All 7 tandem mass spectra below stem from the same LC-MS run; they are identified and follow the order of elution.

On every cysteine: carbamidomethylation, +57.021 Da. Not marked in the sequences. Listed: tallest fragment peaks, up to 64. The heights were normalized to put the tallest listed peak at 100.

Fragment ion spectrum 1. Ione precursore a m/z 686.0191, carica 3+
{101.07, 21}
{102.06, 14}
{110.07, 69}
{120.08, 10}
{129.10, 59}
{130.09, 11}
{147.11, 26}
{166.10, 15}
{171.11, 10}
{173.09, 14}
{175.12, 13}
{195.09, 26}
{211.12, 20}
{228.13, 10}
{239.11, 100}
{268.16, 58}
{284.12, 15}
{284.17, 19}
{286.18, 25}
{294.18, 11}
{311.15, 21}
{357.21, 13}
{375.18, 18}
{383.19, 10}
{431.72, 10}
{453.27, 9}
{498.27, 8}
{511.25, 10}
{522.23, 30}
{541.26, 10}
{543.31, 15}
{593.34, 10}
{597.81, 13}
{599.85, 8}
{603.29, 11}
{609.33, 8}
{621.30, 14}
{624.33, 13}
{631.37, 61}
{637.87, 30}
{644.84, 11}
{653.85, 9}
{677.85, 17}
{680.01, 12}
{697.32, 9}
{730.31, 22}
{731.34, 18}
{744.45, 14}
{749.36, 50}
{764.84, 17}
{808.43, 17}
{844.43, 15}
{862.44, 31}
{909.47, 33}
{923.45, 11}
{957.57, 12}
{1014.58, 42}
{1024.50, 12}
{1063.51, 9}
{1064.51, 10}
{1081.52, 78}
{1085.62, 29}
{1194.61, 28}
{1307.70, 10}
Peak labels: {"imm. Q": 101.07, "imm. H": 110.07, "imm. F": 120.08, "y1-H2O": 129.10, "y1-NH3": 130.09, "y1": 147.11, "internal-IG": 171.11, "a2": 211.12, "internal-VQ": 228.13, "b2": 239.11, "internal-PAD": 284.12, "y2": 294.18, "b6++": 311.15, "b7++": 375.18, "internal-PADV": 383.19, "b8++": 431.72, "internal-PADVQ": 511.25, "b5": 522.23, "y10++": 541.26, "y5": 593.34, "y11++": 597.81, "b6-H2O": 603.29, "b6": 621.30, "internal-PADVQL": 624.33, "p-H2O+++": 680.01, "b7-H2O": 731.34, "b7": 749.36, "y7": 808.43, "b8-H2O": 844.43, "b8": 862.44, "y17++": 909.47, "y8": 923.45, "y9": 1024.50, "y10-H2O": 1063.51, "y10-H2O M+1": 1064.51, "y10": 1081.52, "y11": 1194.61, "y12": 1307.70}
Peptide call: HTPADVQLIGTDSQGNKFK
Posterior probability: 0.99
Share of listed intensity explained: 62%
Taxon: Homo sapiens
Order not fixed by the main ion series: H1-T2, P3-D5, S13-Q14, G15-K17

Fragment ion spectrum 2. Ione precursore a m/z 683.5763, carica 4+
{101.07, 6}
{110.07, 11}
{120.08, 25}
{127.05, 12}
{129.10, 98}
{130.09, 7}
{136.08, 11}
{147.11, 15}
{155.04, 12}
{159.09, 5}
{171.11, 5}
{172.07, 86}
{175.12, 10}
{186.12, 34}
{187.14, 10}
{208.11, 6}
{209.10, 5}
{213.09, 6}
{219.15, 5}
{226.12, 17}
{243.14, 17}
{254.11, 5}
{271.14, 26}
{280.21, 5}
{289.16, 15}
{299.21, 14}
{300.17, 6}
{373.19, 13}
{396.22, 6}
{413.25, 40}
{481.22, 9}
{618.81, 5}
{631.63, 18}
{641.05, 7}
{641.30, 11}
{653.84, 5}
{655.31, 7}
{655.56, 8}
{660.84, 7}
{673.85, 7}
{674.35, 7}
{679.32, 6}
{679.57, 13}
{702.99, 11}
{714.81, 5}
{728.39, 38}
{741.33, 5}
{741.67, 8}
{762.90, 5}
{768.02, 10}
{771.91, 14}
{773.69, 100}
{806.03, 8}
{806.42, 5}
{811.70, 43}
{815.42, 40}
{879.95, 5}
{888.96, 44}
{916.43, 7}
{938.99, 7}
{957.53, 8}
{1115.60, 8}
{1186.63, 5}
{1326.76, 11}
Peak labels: {"imm. F": 120.08, "b2": 171.11, "y1": 175.12, "y2": 289.16, "b3": 299.21, "internal-GKN": 300.17, "b4-NH3": 396.22, "b4": 413.25, "y7++": 481.22, "y15+++": 631.63, "y21++++": 641.05, "y21++++ M+1": 641.30, "y22++++": 655.31, "y22++++ M+1": 655.56, "p-NH3++++": 679.32, "p-NH3++++ M+1": 679.57, "y17+++": 702.99, "y18+++": 741.33, "y18+++ M+1": 741.67, "y19+++": 773.69, "y20+++": 811.70}
Peptide call: LGKNPDVDTSFLPDRDREEEENR
Posterior probability: 0.90
Share of listed intensity explained: 36%
Order not fixed by the main ion series: V7-D8, T9-D16, R17-E21

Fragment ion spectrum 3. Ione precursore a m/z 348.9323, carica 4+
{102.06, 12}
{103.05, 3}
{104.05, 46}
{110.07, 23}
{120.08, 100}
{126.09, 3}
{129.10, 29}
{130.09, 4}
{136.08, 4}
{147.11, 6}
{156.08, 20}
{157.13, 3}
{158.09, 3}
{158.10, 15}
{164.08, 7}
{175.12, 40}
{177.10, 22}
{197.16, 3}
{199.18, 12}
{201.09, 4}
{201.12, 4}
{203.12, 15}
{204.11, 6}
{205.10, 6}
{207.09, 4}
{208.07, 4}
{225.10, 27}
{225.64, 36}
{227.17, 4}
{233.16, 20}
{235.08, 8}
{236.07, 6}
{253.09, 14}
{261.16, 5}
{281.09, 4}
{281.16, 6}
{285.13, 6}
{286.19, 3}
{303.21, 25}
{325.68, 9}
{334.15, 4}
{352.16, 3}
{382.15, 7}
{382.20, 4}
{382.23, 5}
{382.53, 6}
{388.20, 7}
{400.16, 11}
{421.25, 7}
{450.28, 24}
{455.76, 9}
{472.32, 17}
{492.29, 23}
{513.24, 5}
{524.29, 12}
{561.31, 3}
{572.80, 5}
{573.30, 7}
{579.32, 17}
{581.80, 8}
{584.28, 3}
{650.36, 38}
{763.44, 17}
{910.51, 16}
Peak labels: {"imm. E": 102.06, "imm. M": 104.05, "imm. H": 110.07, "imm. F": 120.08, "y1-NH3": 158.09, "y1": 175.12, "internal-AE": 201.09, "a2": 203.12, "internal-N[Deamidated]H-CO": 225.10, "y3++": 225.64, "internal-FI-CO": 233.16, "internal-N[Deamidated]H": 253.09, "internal-FI": 261.16, "y4-H2O++": 281.16, "internal-HF": 285.13, "y2-NH3": 286.19, "y2": 303.21, "y5++": 325.68, "internal-VN[Deamidated]H": 352.16, "y6++": 382.23, "y9+++": 388.20, "internal-N[Deamidated]HF": 400.16, "y3": 450.28, "y7++": 455.76, "internal-N[Deamidated]HFI": 513.24, "y8++": 524.29, "y4-H2O": 561.31, "y9-H2O++": 572.80, "y9-H2O++ M+1": 573.30, "y4": 579.32, "y9++": 581.80, "y5": 650.36, "y6": 763.44, "y7": 910.51}
Peptide call: MVN[Deamidated]HFIAEFKR
Posterior probability: 0.99
Share of listed intensity explained: 70%
Taxon: Homo sapiens
Order not fixed by the main ion series: M1-V2

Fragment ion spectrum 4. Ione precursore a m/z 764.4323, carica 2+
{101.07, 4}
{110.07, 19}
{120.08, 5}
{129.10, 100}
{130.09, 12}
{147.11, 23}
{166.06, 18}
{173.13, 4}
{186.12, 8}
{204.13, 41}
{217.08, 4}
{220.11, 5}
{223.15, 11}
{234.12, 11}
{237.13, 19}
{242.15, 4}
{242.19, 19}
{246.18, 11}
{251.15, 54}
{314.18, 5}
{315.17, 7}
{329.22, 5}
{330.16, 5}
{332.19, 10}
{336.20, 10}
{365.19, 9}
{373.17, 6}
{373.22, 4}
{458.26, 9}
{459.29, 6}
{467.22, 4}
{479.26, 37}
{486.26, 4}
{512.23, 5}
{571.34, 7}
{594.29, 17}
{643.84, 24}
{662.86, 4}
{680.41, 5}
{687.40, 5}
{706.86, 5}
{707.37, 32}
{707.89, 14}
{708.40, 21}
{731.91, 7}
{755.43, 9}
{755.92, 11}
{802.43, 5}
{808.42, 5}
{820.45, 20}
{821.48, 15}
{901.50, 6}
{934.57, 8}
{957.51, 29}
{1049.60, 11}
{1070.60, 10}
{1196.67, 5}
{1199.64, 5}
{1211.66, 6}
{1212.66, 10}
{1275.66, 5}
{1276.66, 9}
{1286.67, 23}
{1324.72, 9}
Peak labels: {"imm. Q": 101.07, "imm. H": 110.07, "imm. F": 120.08, "y1-H2O": 129.10, "y1-NH3": 130.09, "y1": 147.11, "y2-H2O": 186.12, "y2": 204.13, "internal-SE": 217.08, "internal-LH-CO": 223.15, "b2": 242.19, "internal-LH": 251.15, "y3-H2O": 314.18, "y3-NH3": 315.17, "b3": 329.22, "internal-SEL": 330.16, "y3": 332.19, "b4": 458.26, "internal-SELH": 467.22, "y4": 479.26, "b5": 571.34, "y5": 594.29, "y11++": 643.84, "b11++": 662.86, "a6": 680.41, "y6": 707.37, "y12++": 707.89, "b6": 708.40, "p-H2O++": 755.43, "p-H2O++ M+1": 755.92, "y7": 820.45, "b7": 821.48, "b8": 934.57, "y8": 957.51, "b9": 1049.60, "y9": 1070.60, "b10": 1196.67, "y10": 1199.64, "y11": 1286.67, "b11": 1324.72}
Peptide call: LKSELHLLDFQGK
Posterior probability: 0.99
Share of listed intensity explained: 79%
Taxon: Homo sapiens
Order not fixed by the main ion series: none

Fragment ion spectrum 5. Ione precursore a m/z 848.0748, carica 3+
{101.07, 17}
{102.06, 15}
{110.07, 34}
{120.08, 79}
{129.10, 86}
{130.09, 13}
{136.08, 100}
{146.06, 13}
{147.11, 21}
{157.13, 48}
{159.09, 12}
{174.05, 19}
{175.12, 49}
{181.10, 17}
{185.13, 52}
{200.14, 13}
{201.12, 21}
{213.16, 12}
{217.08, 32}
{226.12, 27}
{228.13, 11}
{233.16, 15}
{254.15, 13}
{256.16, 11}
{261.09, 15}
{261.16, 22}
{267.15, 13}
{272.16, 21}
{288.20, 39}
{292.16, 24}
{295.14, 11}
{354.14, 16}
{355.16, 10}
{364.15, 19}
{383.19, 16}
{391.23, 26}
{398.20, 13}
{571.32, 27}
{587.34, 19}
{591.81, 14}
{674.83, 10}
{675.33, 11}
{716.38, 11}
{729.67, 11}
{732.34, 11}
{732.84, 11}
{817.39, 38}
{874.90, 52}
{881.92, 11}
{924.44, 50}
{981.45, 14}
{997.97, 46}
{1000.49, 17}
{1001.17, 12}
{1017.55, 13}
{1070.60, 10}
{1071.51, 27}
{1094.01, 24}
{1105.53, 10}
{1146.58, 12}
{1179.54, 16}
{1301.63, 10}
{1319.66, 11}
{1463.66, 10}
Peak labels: {"imm. E": 102.06, "imm. H": 110.07, "imm. F": 120.08, "a2": 157.13, "y1": 175.12, "b2": 185.13, "internal-SE": 217.08, "b3-H2O": 254.15, "internal-FF-CO": 267.15, "b3": 272.16, "internal-FF": 295.14, "internal-SEF": 364.15, "b4-H2O": 383.19, "y4": 587.34, "y11++": 674.83, "y11++ M+1": 675.33, "y5": 716.38, "y12++": 732.34, "y12++ M+1": 732.84, "y14++": 817.39, "y15++": 874.90, "y16++": 924.44, "y17++": 997.97, "y8": 1017.55, "y18++": 1071.51, "y9": 1146.58, "y20++": 1179.54, "y12": 1463.66}
Peptide call: LASEFFVDGLDSDESTLEHFKR
Posterior probability: 0.99
Share of listed intensity explained: 50%
Taxon: Homo sapiens
Order not fixed by the main ion series: L1-A2, G9-L10, S12-D13, S15-L17, H19-K21

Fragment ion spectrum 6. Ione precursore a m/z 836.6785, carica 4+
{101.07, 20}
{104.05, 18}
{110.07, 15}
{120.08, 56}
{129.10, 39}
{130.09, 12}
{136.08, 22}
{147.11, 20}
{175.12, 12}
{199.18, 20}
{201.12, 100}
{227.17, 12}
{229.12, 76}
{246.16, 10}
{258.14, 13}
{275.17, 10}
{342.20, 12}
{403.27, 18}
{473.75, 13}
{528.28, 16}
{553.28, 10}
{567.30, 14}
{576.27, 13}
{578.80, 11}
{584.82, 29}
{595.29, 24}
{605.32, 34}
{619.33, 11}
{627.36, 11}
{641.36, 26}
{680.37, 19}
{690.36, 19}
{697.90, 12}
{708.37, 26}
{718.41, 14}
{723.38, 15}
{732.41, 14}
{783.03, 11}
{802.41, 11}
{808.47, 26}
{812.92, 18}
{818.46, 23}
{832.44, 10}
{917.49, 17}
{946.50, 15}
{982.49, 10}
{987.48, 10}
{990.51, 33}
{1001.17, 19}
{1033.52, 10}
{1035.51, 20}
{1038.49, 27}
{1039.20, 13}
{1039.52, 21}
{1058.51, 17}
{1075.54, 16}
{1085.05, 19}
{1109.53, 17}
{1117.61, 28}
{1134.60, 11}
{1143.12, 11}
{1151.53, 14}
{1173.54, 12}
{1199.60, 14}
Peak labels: {"imm. Q": 101.07, "imm. H": 110.07, "y1-H2O": 129.10, "y1-NH3": 130.09, "y1": 147.11, "internal-LI-CO": 199.18, "a2": 201.12, "internal-LI": 227.17, "b2": 229.12, "y2-NH3": 258.14, "y2": 275.17, "b3": 342.20, "y3": 403.27, "y8++": 473.75, "b11++": 576.27, "y10-H2O++": 578.80, "y5": 605.32, "y6": 718.41, "y14++": 812.92, "y7": 832.44, "y8": 946.50, "y17++": 990.51, "y27+++": 1001.17, "b19++": 1035.51, "y9-NH3": 1058.51, "y9": 1075.54, "b20++": 1085.05, "b11": 1151.53}
Peptide call: DLIDEGHAATQLVNQLHDVVVENNLSDKQK as its M+1 isotope
Posterior probability: 0.90
Share of listed intensity explained: 50%
Taxon: Homo sapiens
Order not fixed by the main ion series: D1-L2, D4-Q11, L12-V13, N14-L16, H17-V19, S26-D27

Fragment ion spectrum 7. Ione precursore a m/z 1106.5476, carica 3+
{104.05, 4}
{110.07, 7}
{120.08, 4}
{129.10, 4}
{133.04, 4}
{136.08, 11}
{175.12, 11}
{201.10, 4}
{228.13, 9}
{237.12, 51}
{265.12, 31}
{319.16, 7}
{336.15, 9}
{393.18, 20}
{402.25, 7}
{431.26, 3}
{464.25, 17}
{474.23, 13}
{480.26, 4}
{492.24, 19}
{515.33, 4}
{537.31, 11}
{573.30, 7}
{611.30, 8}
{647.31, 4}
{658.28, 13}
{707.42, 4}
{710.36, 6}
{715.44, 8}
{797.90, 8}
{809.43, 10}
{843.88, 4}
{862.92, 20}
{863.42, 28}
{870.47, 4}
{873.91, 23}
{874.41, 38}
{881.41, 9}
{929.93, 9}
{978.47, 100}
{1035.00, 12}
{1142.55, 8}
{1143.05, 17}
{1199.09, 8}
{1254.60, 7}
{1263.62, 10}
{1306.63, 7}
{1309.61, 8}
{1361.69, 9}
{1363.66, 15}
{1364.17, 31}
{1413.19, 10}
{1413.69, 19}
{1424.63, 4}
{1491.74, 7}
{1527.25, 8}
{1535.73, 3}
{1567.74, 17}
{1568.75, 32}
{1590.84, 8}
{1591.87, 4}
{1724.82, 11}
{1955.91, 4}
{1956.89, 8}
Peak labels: {"imm. M": 104.05, "imm. H": 110.07, "imm. F": 120.08, "imm. Y": 136.08, "y1": 175.12, "internal-AGV": 228.13, "a2": 237.12, "b2": 265.12, "b3": 336.15, "b4": 393.18, "a5": 464.25, "b5-H2O": 474.23, "y4": 480.26, "b5": 492.24, "b6-H2O": 573.30, "y5": 611.30, "internal-PPHSID": 647.31, "y6": 710.36, "y7": 809.43, "y16++": 881.41, "y17++": 929.93, "y18++": 978.47, "y19++": 1035.00, "y21++": 1142.55, "y21++ M+1": 1143.05, "y22++": 1199.09, "b24++": 1254.60, "y24++": 1306.63, "y12": 1309.61, "b13": 1361.69, "y25++": 1363.66, "y25++ M+1": 1364.17, "y26++": 1413.19, "y26++ M+1": 1413.69, "y13": 1424.63, "y18": 1955.91}
Peptide call: TYAGVVNSQLSQLPPHSIDQGAEDVVMAFSR as its M+1 isotope
Posterior probability: 0.90
Share of listed intensity explained: 63%
Taxon: Homo sapiens
Order not fixed by the main ion series: T1-Y2, S8-Q9, S11-Q12, H16-I18, Q20-D24, A28-S30

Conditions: The sample material stems from Homo sapiens. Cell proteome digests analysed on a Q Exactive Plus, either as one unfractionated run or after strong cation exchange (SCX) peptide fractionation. Protease: trypsin. Which fragmentation method? HCD.